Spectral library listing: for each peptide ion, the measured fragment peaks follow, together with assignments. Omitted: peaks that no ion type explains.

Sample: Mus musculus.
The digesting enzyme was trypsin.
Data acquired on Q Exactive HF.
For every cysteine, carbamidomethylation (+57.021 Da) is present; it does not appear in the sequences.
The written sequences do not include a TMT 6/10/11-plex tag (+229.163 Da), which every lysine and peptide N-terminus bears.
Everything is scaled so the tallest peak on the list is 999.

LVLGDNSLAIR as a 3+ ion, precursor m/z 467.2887
158.093	91	y1-NH3
175.119	524	y1
230.171	999	intact tag
271.177	94	y2-NH3
288.204	101	y2
315.260	263	a1
343.255	856	b1
359.240	505	y3
442.323	779	b2
472.324	208	y4
555.407	212	b3
559.356	167	y5
612.429	94	b4
727.459	385	b5
Reliability: 0.99